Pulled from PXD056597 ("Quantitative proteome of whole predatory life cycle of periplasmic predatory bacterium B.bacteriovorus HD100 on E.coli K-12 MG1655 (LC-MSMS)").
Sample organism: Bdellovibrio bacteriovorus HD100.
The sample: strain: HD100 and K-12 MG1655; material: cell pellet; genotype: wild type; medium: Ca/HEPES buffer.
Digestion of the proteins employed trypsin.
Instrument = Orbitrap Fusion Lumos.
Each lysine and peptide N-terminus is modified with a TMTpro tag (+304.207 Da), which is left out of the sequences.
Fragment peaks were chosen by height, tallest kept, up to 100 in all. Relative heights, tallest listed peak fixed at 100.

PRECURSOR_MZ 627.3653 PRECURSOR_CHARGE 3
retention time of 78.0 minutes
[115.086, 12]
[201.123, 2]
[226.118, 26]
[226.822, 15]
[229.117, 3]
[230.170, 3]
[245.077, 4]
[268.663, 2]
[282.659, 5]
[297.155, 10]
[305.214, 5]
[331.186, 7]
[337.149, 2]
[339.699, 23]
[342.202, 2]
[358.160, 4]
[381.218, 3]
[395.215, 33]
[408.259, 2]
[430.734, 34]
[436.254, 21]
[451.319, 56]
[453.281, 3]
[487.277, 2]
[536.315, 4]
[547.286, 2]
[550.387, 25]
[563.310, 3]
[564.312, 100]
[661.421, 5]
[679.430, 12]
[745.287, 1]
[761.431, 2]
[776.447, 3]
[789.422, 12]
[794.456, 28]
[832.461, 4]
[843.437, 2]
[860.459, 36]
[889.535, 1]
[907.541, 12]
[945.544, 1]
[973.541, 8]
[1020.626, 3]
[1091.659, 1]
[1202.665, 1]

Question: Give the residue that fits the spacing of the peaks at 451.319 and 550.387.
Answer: For a gap of 99.068, the match is valine (V), with residue mass 99.068.

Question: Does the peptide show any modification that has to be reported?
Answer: No, there is none to report.

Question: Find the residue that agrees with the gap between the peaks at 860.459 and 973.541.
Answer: The spacing comes out at 113.082. That corresponds to leucine or isoleucine (L/I), residue mass 113.084.

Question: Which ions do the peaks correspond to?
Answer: 451.319 is y1 +K | 550.387 is y2 +V | 679.430 is y3 +E | 794.456 is y4 +D | 907.541 is y5 +I | 1020.626 is y6 +I | 1091.659 is y7 +A | 436.254 is b1 +M | 564.312 is b2 +Q | 789.422 is b4 +PQ | 860.459 is b5 +A | 973.541 is b6 +I | 661.421 is y3-H2O | 776.447 is y4-H2O | 889.535 is y5-H2O | 547.286 is b2-NH3 | 843.437 is b5-NH3 | 408.259 is a1 | 536.315 is a2 | 761.431 is a4 | 832.461 is a5 | 945.544 is a6 | 201.123 is internal-ID-CO | 226.118 is internal-QP | 229.117 is internal-ID | 245.077 is internal-DE | 297.155 is internal-PQA | 342.202 is internal-IID | 358.160 is internal-IDE | 305.214 is intact tag

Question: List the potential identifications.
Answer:
  MQPQAIIDEVK [near certain, 99%]

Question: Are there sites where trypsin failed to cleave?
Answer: Zero missed sites.